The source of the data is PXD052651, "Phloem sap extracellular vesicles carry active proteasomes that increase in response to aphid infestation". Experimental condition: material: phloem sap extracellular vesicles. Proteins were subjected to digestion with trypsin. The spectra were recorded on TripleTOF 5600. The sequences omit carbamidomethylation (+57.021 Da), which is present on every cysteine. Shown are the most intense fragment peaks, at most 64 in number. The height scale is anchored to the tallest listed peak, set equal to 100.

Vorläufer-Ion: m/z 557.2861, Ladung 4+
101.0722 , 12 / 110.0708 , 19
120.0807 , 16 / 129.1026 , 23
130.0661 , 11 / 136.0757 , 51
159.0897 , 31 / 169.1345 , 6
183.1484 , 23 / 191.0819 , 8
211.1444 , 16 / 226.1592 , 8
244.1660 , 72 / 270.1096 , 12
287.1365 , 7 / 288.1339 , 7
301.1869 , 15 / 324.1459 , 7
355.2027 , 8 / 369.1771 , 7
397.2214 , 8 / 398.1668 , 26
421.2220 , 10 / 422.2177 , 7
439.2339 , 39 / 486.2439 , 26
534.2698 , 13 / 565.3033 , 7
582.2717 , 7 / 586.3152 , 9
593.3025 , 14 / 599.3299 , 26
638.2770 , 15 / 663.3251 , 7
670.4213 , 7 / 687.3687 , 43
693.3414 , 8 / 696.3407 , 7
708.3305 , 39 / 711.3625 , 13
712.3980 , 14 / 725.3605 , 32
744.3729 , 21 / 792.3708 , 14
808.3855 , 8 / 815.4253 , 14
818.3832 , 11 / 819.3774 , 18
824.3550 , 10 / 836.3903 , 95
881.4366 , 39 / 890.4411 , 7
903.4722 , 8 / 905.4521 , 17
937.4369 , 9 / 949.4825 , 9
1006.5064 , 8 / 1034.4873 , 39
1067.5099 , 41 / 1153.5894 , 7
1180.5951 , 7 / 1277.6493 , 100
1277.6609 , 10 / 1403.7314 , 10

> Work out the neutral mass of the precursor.
2225.115 Da, from (m/z − 1.00728) × 4.

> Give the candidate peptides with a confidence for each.
KFYPGDQLPLWHEELEPK
Assignment confidence: almost certain, 99%

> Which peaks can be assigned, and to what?
1277.6493 (y(10)); 836.3903 (b(7)); 244.1660 (y(2)); 136.0757 (Imm-Y); 687.3687 (y(11)-17^2); 1067.5099 (y(8)); 881.4366 (y(7)); 708.3305 (b(6)); 439.2339 (b(3)); 159.0897 (Imm-W); 398.1668 (internal PGDQ); 129.1026 (y(1)-18); 183.1484 (internal LP-28); 744.3729 (y(6)); 110.0708 (Imm-H); 819.3774 (b(7)-17); 211.1444 (internal LP); 120.0807 (Imm-F); 593.3025 (b(5)); 534.2698 (y(8)^2); 270.1096 (internal PGD); 818.3832 (b(7)-18); 421.2220 (b(3)-18); 949.4825 (b(8)); 355.2027 (y(3)-18); 397.2214 (internal PLW); 324.1459 (internal WH); 663.3251 (internal PLWHE); 1180.5951 (y(9))

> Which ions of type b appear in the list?
b3, b5, b6, b7 and b8.

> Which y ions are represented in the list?
y2, y6, y7, y8, y9 and y10.